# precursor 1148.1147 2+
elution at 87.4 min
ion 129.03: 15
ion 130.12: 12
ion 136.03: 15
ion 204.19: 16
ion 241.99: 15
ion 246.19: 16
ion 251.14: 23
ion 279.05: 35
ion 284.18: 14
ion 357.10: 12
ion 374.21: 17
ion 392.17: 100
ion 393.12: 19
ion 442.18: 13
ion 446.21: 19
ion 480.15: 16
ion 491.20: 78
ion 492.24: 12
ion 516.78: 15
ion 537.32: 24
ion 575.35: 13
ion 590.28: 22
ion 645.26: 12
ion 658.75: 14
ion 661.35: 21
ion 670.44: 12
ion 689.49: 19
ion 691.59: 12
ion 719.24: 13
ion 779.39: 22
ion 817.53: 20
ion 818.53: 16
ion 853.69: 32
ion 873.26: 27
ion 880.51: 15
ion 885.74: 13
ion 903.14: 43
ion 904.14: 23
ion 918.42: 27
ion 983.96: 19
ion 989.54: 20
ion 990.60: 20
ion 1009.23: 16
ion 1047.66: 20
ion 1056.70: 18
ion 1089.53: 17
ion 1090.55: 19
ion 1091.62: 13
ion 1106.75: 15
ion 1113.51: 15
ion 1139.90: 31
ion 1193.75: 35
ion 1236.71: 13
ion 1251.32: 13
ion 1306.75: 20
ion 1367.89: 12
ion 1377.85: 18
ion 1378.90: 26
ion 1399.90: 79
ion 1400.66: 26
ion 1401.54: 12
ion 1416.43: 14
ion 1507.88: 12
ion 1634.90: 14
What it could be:
#1 DYLVVAQEALSAQKEIYQVK	0.99
Modified residues: none; Elemental formula: C104H167N25O33; Monoisotopic mass: 2294.2158 Da; Precursor mass error: -0.4 ppm; Intensity explained: 54%; Backbone bonds with an ion: 13 of 19; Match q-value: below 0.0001
What each peak is: 129.03 y1-H2O; 136.03 imm(Y); 246.19 y2; 251.14 a2; 279.05 b2; 374.21 y3 or b3-H2O; 392.17 b3; 393.12 b3+i; 491.20 b4; 492.24 b4+i; 537.32 y4; 590.28 b5; 661.35 b6; 689.49 y12²⁺; 779.39 y6; 853.69 y15²⁺; 903.14 y16²⁺; 918.42 b8; 989.54 b9; 1009.23 y18²⁺; 1089.53 y9-NH3; 1090.55 y19²⁺; 1106.75 y9; 1139.90 precursor-NH3²⁺; 1193.75 y10; 1306.75 y11; 1377.85 y12; 1634.90 y14

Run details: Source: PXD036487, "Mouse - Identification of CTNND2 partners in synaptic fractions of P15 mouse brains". Material from Mus musculus was analysed. The proteins were cleaved with trypsin. Acquired on Orbitrap Fusion with HCD. Low-resolution MS/MS; allow 0.5 m/z on fragment masses.